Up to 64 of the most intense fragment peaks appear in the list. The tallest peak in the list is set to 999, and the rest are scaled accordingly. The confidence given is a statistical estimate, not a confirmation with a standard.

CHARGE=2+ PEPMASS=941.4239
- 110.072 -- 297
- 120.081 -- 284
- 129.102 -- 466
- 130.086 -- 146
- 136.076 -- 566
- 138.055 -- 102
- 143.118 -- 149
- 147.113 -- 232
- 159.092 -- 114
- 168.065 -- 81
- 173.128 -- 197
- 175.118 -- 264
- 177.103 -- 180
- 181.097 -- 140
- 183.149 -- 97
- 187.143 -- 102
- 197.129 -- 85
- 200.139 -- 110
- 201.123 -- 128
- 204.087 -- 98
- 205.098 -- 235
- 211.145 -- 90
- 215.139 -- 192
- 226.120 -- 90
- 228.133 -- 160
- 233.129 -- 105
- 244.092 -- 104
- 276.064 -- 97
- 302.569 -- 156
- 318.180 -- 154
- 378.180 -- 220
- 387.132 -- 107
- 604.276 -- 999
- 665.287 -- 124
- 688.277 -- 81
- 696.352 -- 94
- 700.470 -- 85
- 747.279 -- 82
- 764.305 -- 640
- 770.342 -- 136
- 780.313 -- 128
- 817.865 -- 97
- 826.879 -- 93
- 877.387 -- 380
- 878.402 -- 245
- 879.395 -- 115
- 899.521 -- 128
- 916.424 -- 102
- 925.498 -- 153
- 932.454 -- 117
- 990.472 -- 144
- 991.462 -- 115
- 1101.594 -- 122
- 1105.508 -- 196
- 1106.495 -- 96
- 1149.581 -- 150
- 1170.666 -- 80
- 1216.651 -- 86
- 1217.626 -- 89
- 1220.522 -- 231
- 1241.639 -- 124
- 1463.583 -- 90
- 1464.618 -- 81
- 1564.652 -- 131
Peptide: GFITDQDDIIC(+57.02)PEC(+57.02)AK (confidence 0.99)
Modified residues: carbamidomethylation on C11 and carbamidomethylation on C14
Molecular formula: C79H124N20O29S2
Theoretical neutral mass: 1880.8285 Da
Mass error: +2.5 ppm
Cleavages seen: 10 of 15
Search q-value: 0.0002
Protein match: LIM zinc-binding domain-containing protein (GEV33_003168, A0A8J6LHY9)
Residues: 219-234
Residues the ladder does not order: G1-F2, T4-Q6, P12-E13, C14-A15
Labelled peaks: F immonium (120.081), y1-H2O (129.102), y1-NH3 (130.086), y1 (147.113), a2 (177.103), y2-H2O (200.139), y2-NH3 (201.123), b2 (205.098), b3 (318.180), y3 (378.180), int C(+57.02)PE (387.132), y5 (604.276), y6-NH3 (747.279), y6 (764.305), y7 (877.387), y8 (990.472), y9 (1105.508), y10 (1220.522), y13 (1564.652)

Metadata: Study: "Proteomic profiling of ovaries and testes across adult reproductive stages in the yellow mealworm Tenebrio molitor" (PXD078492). Sample from Tenebrio molitor. Recorded for this sample: material: ovary; time: 1 days post-eclosion. Enzymatic digestion was performed using trypsin. Recorded with HCD fragmentation (instrument: Q Exactive HF).